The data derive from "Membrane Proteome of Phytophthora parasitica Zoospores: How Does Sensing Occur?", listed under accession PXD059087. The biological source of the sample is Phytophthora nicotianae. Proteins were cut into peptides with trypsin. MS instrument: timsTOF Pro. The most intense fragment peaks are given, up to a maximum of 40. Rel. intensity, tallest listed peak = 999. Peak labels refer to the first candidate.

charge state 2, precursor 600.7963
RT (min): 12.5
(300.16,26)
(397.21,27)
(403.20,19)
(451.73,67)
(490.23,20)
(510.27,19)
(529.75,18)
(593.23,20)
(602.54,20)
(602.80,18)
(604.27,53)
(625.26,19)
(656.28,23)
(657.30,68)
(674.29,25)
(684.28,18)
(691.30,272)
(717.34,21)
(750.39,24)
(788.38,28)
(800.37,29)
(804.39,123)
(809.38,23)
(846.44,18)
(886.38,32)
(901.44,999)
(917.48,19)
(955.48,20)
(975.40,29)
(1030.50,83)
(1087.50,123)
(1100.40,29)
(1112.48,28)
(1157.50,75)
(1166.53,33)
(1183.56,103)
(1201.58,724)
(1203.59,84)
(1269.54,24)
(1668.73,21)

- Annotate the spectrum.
  300.16 is b3+, 397.21 is b4+, 490.23 is y4+, 604.27 is y5+, 691.30 is y6+, 804.39 is y7+, 901.44 is y8+, 1087.50 is y10+

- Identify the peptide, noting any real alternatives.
  LGEPISNEDAR
Probability: 99%

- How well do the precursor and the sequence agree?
  The error is -0.2 ppm relative to the theoretical m/z of 600.7964.

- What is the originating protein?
  inorganic diphosphatase (AM587_10007706, W2HIV5), residues 255 to 265.

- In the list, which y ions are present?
  y4, y5, y6, y7, y8 and y10.

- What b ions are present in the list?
  b3 and b4.